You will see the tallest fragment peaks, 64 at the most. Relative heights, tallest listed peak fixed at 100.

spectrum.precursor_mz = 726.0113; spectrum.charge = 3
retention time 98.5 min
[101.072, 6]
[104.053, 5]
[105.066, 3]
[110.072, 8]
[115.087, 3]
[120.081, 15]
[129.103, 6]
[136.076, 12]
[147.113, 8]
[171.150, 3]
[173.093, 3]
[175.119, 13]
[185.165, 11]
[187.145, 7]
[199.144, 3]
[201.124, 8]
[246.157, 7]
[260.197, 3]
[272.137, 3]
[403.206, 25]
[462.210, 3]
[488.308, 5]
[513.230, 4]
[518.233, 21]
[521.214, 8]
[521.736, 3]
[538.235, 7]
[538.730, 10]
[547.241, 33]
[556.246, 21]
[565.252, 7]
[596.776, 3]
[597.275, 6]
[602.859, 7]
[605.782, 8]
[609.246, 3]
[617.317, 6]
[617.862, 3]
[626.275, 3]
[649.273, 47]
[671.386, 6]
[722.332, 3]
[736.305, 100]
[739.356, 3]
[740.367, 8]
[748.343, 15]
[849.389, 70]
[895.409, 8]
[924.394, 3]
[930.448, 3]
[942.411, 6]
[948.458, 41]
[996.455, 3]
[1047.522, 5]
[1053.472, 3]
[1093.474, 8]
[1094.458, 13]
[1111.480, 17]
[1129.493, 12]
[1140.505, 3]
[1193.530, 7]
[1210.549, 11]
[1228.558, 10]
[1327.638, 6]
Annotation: a1 (101.072); immonium M (104.053); immonium H (110.072); VV-CO internal (171.150); y1 (175.119); VV internal (199.144); IS internal (201.124); y2-NH3 (272.137); y3 (403.206); b8-H2O^2 (462.210); y4 (518.233); b9^2 (521.736); b10-H2O^2 (556.246); b10^2 (565.252); b11-H2O^2 (605.782); b5-NH3 (609.246); b5 (626.275); y5 (649.273); b6-NH3 (722.332); y6 (736.305); b6 (739.356); y7 (849.389); b8-NH3 (924.394); y8-H2O (930.448); y8 (948.458); y9 (1047.522); b10-H2O (1111.480); b10 (1129.493); b11-H2O (1210.549); b11 (1228.558); b12 (1327.638)
Match: QMQTHISDTSVVLSMDNNR
P(correct): 99%
Formula: C87H146N28O33S2 | Theoretical neutral mass: 2175.0049 Da | Mass error: +3.3 ppm | Backbone bonds with an ion: 11 of 18

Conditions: This sample is of Homo sapiens origin. These are HCD spectra.